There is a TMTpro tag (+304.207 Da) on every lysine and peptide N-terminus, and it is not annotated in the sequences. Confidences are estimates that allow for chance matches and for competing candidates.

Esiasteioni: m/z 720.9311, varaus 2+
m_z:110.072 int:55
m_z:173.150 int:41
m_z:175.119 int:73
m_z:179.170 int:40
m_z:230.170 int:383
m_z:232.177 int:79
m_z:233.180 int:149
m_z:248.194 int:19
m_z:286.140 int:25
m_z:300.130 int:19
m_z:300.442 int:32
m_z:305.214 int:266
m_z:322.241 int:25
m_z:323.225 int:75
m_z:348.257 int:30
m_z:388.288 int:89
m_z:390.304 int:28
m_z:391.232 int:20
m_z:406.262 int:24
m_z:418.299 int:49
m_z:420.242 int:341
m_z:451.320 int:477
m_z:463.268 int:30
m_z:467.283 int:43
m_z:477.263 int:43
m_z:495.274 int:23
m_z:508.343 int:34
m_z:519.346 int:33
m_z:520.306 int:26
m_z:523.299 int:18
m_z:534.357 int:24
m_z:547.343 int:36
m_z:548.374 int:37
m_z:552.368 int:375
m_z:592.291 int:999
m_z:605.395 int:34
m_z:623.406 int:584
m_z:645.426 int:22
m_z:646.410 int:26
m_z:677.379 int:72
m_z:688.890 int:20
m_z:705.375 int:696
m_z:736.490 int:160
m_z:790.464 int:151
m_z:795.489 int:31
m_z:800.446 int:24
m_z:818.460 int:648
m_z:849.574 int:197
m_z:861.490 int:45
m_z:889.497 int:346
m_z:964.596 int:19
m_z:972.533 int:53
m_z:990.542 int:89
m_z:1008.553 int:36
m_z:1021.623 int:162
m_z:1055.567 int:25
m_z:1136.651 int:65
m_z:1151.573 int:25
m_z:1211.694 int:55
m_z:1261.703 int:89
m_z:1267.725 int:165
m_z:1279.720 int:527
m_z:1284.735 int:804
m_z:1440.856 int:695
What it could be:
1. DGDLIATK - confident, 99%
Modified residues: only the fixed ones | Formula: C51[13C]14H111N11[15N]4O20 | Error: -0.3 ppm | Intensity explained: 65% | Bonds covered: 7 of 7 | Protein match: Calumenin (CALU, O43852) | Position in protein: 166-173 | Organism: Homo sapiens | Neutral mass: 1439.848 Da | Stretches of unproven order: none
Fragment ions:
592.29	b(3)
705.38	b(4)
1440.86	p
818.46	b(5)
623.41	y(3)
451.32	y(1)
552.37	y(2)
889.50	b(6)
420.24	b(1)
305.21	cleaved tag
849.57	y(5)
1021.62	y(7)
736.49	y(4)
790.46	a(5)
990.54	b(7)
677.38	a(4)
972.53	b(7)-H2O
477.26	b(2)
605.40	y(3)-H2O
286.14	internal-GDL
800.45	b(5)-H2O
534.36	y(2)-H2O
964.60	y(6)

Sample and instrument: The sample material stems from Homo sapiens. Proteins were subjected to digestion with trypsin. These spectra were measured on Q Exactive HF-X. The software merged each recognised isotope cluster into one peak at charge 1.